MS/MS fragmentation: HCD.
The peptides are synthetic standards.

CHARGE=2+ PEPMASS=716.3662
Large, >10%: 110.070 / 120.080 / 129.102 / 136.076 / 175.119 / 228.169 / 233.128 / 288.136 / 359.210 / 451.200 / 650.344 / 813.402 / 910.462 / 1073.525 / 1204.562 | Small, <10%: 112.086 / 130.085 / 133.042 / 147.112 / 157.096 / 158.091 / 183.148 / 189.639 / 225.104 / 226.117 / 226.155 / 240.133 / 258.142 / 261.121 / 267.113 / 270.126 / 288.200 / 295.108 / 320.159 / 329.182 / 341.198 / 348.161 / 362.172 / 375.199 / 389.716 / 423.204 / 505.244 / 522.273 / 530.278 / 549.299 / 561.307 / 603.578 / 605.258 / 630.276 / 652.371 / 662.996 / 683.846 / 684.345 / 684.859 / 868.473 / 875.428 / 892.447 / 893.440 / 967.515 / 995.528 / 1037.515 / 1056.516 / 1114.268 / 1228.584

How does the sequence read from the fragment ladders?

The precursor m/z of 716.3662 at charge 2+ translates to a neutral mass of 1430.718 Da.

y ions read from the C-terminal end; the starting point is water plus a proton (19.018):
y1 175.119: +156.101 = R
y2 288.200: +113.081 = L/I
y? 549.299: +261.099 = perhaps F + N (order unknown)
y? 650.344: +101.045 = T
y? 813.402: +163.058 = Y
y? 910.462: +97.060 = P
y? 1073.525: +163.063 = Y
y? 1204.562: +131.037 = M
Last y -> MH+ (whole peptide): 227.16 = perhaps K + V (order unknown)

b series read N-terminus first; origin at a proton (1.007):
b2 228.169: +227.162 = perhaps K + V (order unknown)
b3 359.210: +131.041 = M
b4 522.273: +163.063 = Y

These steps get as far as {227.162}MYPYT{261.099}LR, leaving the gaps open. Read L as L or I.

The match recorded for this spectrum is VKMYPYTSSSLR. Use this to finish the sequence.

VK weighs 227.163, for the gap of 227.162.
SSS weighs 261.096, for the gap of 261.099.
The whole peptide comes to 1430.723 Da, against 1430.718 measured.

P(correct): 0.99
Assignments: 175.119 = y1 | 288.200 = y2 | 549.299 = y5 | 650.344 = y6 | 813.402 = y7 | 910.462 = y8 | 1073.525 = y9 | 1204.562 = y10 | 228.169 = b2 | 359.210 = b3 | 522.273 = b4 | 158.091 = y1-17 | 892.447 = y8-18 | 893.440 = y8-17 | 341.198 = b3-18 | 505.244 = b4-17 | 233.128 = int(YP-28) | 261.121 = int(YP) | 295.108 = int(MY) | 362.172 = int(PYT) | 423.204 = int(KMY) | 112.086 = immonium R-17 | 136.076 = immonium Y